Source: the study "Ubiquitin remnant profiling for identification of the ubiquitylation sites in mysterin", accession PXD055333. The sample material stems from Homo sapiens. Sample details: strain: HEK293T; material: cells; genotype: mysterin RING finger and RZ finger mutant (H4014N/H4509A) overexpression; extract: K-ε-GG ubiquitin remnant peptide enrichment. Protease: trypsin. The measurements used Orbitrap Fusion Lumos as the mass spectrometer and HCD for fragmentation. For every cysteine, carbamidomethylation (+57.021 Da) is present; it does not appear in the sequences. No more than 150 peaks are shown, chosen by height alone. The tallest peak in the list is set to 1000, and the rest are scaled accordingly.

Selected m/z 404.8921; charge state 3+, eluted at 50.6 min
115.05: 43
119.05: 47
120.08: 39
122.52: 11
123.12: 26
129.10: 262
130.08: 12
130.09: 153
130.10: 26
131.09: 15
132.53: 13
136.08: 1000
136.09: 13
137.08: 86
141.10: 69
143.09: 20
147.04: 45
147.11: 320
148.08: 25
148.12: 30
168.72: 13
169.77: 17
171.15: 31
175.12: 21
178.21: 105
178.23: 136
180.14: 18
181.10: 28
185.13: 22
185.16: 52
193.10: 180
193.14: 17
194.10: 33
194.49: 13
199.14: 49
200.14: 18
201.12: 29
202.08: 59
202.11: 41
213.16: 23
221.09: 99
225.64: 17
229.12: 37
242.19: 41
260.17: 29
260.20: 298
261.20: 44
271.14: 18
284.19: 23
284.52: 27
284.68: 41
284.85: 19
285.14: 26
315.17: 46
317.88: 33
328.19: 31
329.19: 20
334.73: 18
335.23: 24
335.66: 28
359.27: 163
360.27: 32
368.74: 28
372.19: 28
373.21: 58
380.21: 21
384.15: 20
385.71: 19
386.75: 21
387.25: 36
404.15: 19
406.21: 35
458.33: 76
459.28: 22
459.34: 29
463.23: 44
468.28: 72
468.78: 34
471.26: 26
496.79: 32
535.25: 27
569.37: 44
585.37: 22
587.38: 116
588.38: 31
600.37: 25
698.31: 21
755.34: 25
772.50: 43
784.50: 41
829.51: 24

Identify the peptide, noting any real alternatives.
YGYK(+114.04)EVVLK
Match probability: 99%

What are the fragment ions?
129.10 -> y1-H2O, 130.09 -> y1-NH3, 130.10 -> y1-H2O isotope, 131.09 -> y1-NH3 isotope, 136.08 -> imm Y, 137.08 -> imm Y isotope, 147.11 -> y1, 148.12 -> y1 isotope, 171.15 -> internal-VV-CO, 180.14 -> y3++, 185.16 -> internal-VL-CO, 193.10 -> a2, 194.10 -> a2 isotope, 199.14 -> internal-VV, 201.12 -> internal-EV-CO, 213.16 -> internal-VL, 221.09 -> b2, 229.12 -> internal-EV, 242.19 -> y2-H2O, 260.20 -> y2, 261.20 -> y2 isotope, 328.19 -> internal-EVV, 359.27 -> y3, 360.27 -> y3 isotope, 372.19 -> internal-K(+114.04)E, 384.15 -> b3, 406.21 -> internal-YK(+114.04), 458.33 -> y4, 459.34 -> y4 isotope, 463.23 -> internal-GYK(+114.04), 471.26 -> internal-K(+114.04)EV, 496.79 -> y7++, 535.25 -> internal-YK(+114.04)E, 569.37 -> y5-H2O, 587.38 -> y5, 588.38 -> y5 isotope, 755.34 -> b5, 829.51 -> y6

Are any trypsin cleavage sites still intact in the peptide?
None present.